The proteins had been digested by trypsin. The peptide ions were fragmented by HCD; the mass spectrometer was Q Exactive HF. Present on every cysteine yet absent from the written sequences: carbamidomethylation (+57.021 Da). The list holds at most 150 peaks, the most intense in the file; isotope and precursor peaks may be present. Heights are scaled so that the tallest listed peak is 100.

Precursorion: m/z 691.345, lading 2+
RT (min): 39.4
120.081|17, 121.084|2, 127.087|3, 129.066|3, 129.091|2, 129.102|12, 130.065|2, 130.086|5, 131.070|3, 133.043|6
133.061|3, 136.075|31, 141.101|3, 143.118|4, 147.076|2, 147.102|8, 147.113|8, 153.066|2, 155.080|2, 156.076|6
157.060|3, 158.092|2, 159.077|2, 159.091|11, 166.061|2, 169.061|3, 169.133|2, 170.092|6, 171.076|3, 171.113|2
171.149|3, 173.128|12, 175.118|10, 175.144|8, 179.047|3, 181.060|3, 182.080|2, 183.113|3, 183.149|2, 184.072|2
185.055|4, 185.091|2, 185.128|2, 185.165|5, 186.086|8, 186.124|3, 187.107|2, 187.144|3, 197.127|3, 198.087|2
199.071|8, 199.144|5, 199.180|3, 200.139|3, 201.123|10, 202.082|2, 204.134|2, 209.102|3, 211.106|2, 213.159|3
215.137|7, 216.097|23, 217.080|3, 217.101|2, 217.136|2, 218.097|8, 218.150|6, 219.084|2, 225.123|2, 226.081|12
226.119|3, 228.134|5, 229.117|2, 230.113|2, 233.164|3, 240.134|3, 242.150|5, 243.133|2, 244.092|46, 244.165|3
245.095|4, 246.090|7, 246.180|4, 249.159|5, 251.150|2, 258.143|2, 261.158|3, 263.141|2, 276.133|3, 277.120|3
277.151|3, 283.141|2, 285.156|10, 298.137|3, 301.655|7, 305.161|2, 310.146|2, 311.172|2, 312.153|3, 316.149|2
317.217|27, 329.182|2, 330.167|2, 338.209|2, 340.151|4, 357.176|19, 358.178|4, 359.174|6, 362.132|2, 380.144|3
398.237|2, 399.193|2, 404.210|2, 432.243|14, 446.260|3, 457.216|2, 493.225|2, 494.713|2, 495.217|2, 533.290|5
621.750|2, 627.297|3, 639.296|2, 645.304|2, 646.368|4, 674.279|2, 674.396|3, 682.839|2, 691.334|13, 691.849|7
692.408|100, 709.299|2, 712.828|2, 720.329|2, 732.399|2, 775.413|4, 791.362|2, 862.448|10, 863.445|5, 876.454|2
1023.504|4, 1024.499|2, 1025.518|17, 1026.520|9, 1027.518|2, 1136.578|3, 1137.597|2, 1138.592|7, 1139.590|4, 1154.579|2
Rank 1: NEIYSEISEVAK, 99%
Matched intensity: 41%
Bond coverage: 10 of 11
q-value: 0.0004
Measured neutral mass: 1380.675 Da
Peptide ends: one end was not made by the enzyme
Fragment ions:
y1-H2O 129.102
y1-NH3 130.086
immonium Y 136.075
internal-VA-CO 143.118
y1 147.113
internal-VA 171.113
internal-SE-H2O 199.071
y2-H2O 200.139
y2-NH3 201.123
internal-EV-H2O 211.106
internal-EI-CO 215.137
a2 216.097
internal-SE 217.080
a2 13C 217.101
y2 218.150
internal-EI-H2O 225.123
b2-H2O 226.081
internal-EV 229.117
internal-EI 243.133
b2 244.092
b2 13C 245.095
internal-SEV-H2O 298.137
internal-SEI-H2O 312.153
internal-SEV 316.149
y3 317.217
a3 329.182
internal-SEI 330.167
b3-NH3 340.151
b3 357.176
b3 13C 358.178
internal-YSE-H2O 362.132
internal-YSE 380.144
y4 446.260
internal-EIYS 493.225
y5 533.290
y6 646.368
parent-NH3++ 682.839
y7 775.413
y8 862.448
y8 13C 863.445
y9 1025.518
y9 13C 1026.520
y9 13C2 1027.518
y10 1138.592
y10 13C 1139.590